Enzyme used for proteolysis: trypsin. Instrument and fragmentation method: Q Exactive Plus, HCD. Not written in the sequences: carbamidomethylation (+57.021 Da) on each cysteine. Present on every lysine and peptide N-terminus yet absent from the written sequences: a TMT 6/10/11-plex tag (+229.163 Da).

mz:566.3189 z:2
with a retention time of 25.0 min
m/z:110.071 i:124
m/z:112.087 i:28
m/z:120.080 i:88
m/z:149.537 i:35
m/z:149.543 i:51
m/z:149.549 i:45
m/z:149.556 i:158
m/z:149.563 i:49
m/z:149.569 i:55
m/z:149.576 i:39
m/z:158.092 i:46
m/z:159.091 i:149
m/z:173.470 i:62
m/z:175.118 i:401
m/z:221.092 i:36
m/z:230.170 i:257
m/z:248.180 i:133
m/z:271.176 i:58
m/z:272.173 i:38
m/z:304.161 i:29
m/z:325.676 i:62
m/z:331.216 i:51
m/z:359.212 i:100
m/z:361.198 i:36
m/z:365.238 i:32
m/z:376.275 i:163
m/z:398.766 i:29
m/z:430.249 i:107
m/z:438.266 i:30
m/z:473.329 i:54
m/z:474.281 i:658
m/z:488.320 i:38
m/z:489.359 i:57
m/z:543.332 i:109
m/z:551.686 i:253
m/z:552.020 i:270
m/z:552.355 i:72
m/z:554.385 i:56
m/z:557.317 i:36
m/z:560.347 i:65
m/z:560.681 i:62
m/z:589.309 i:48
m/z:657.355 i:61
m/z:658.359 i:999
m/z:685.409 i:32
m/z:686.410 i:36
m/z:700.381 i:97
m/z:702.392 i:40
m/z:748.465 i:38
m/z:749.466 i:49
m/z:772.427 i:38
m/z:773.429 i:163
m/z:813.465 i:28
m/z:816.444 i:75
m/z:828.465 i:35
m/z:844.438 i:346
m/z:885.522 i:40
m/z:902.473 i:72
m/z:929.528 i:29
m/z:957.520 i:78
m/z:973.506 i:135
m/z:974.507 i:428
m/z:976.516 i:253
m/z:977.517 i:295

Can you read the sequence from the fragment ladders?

The precursor at m/z 566.3189, charge 2+, has a neutral mass of 1130.623 Da.

y series, reading in from the C-terminus, initial value water plus a proton (19.018):
y1 175.118: +156.100 = R
y3 474.281: +299.163 = a gap that fits L/I + W (order open)
y4 589.309: +115.028 = D
y5 702.392: +113.083 = L/I
y6 773.429: +71.037 = A
Taking the last y ion from MH+ leaves 358.20 = E with the terminal +229.16

b series from the N-terminal end, starting value H+ (1.007):
b1 359.212: +358.205 = E with the terminal +229.16
b2 430.249: +71.037 = A
b3 543.332: +113.083 = L/I
b4 658.359: +115.027 = D
b5 844.438: +186.079 = W
b6 957.520: +113.082 = L/I
From the last b ion to the whole peptide (MH+ - H2O): 156.10 = R

So the match is EAIDWIR, and its mass works out to 1130.629 Da. Caveat: nothing in these steps tells L from I.

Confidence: secure
Peak assignments: 112.087 [imm. R-NH3], 158.092 [y1-NH3], 159.091 [imm. W], 175.118 [y1], 230.170 [tag ion], 271.176 [y2-NH3], 331.216 [a1], 359.212 [b1], 430.249 [b2], 474.281 [y3], 543.332 [b3], 557.317 [prec-H2O++], 589.309 [y4], 658.359 [b4], 702.392 [y5], 773.429 [y6], 816.444 [a5], 844.438 [b5], 929.528 [a6], 957.520 [b6]